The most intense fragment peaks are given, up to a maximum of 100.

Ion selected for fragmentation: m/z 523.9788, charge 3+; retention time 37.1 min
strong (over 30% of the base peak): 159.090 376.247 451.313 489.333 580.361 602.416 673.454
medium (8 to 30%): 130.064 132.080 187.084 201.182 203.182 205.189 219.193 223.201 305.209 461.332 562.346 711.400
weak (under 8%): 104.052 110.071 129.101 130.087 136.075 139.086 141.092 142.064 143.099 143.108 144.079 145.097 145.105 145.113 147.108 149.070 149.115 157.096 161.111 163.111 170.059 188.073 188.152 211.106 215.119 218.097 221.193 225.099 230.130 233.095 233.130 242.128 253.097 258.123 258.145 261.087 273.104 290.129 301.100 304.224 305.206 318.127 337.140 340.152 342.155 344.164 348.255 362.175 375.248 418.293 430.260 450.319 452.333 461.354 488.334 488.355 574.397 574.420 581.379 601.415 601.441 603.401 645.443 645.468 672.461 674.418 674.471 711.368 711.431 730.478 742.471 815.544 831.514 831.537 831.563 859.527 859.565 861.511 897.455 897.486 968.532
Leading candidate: [iTRAQ8plex]-AIIAWMEK[iTRAQ8plex] (near certain, 99%)
Mods: an iTRAQ 8-plex tag on the N-terminus and an iTRAQ 8-plex tag on K8; Chemical formula: C59[13C]14H120N16[15N]2O17S; Intensity explained: 64%; Bond coverage: 7 of 7; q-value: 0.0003; From protein: AE binding protein 1 (AEBP1, A0ABI7XDB0); Neutral mass: 1568.915 Da
Labelled peaks: M immonium 104.052 | W immonium 159.090 | internal-AW-CO 230.130 | internal-ME-CO 233.095 | internal-AW 258.123 | internal-ME 261.087 | internal-WM-CO 290.129 | internal-WM 318.127 | a1 348.255 | b1 376.247 | y1 451.313 | a2 461.332 | b2 489.333 | y2-H2O 562.346 | a3 574.420 | y2 580.361 | b3 602.416 | b4 673.454 | y3 711.400 | a5 831.537 | b5 859.527 | y4 897.486 | y5 968.532

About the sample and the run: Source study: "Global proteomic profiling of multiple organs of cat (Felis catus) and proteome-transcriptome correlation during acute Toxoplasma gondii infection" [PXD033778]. In terms of species, the sample is from Felis catus. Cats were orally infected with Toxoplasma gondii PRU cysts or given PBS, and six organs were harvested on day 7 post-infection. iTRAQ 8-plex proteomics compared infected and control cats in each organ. Sample details: time: 7 days post-infection. Protein digestion was performed with trypsin. Recorded on TripleTOF 5600.